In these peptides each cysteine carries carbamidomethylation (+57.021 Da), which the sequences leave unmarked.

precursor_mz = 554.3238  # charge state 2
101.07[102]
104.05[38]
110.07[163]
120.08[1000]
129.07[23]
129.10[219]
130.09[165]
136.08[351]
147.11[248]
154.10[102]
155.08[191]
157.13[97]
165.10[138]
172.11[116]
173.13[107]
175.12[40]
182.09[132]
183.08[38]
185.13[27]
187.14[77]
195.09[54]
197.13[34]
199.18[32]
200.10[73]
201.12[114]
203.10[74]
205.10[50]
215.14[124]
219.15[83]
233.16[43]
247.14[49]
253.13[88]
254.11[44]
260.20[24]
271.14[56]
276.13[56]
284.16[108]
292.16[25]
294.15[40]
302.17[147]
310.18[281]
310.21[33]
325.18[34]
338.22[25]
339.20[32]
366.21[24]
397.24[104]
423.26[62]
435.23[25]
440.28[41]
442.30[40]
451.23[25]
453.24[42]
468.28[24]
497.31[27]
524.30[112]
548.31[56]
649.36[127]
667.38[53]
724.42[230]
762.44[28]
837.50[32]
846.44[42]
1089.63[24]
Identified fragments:
- a1+, 101.07
- y1-H2O+, 129.10
- y1-NH3+, 130.09
- imm. Y, 136.08
- y1+, 147.11
- a2+, 172.11
- b2-H2O+, 182.09
- b2-NH3+, 183.08
- b2+, 200.10
- b3-H2O+, 253.13
- b3-NH3+, 254.11
- b3+, 271.14
- internal SIT-H2O, 284.16
- y2-H2O+, 292.16
- internal SIT, 302.17
- y2+, 310.18
- b4-H2O+, 366.21
- y3+, 423.26
- b5-H2O+, 453.24
- y4+, 524.30
- b7-H2O+, 667.38
- y6+, 724.42
- y7+, 837.50
Peptide: QAAISITLYK
Assignment confidence: near certain
Molecular formula: C51H86N12O15
Theoretical neutral mass: 1106.6336 Da
Error: -0.5 ppm
Matched intensity: 44%
Cleavages seen: 7 of 9
Measured neutral mass: 1106.633 Da

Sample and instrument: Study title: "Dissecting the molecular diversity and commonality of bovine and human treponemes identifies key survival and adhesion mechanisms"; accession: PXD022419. The digest was prepared with trypsin. Recorded on Q Exactive.